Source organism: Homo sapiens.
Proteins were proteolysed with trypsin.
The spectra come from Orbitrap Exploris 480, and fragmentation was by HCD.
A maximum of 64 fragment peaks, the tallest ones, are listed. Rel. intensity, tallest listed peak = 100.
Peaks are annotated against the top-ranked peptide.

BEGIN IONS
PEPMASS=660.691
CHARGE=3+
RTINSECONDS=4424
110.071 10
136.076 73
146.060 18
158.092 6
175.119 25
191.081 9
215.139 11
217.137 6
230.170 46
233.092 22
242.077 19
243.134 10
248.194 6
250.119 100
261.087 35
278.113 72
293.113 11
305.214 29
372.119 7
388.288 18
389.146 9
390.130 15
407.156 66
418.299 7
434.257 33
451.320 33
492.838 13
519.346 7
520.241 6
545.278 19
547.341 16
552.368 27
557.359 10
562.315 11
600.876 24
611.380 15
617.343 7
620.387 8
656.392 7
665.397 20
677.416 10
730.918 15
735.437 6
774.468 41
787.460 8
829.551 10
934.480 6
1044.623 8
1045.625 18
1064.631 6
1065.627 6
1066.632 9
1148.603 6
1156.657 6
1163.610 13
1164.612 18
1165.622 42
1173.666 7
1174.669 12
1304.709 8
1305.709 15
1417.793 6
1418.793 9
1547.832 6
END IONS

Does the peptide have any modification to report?
Yes: a TMTpro tag on K9 and a TMTpro tag on K11.

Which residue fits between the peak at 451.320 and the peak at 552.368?
Measured gap 101.048 versus residue mass 101.048: a match to threonine (T).

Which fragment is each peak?
ion	m/z
a2	250.119
Imm-Y	136.076
b2	278.113
b3	407.156
b2-NH3	261.087
y1	451.320
intact tag	305.214
y2	552.368
y5++	600.876
y6++	665.397
y7++	730.918
b3-NH3	390.130
y3++	492.838
int(EL-CO)	215.139
int(YE)	293.113
int(EL)	243.134
y4++	557.359
b3-H2O	389.146
y8++	787.460
y6-H2O++	656.392
b4	520.241

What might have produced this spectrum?
NYELMESEK[TMTpro]TK[TMTpro]
Estimated confidence: very high
Close rivals: none found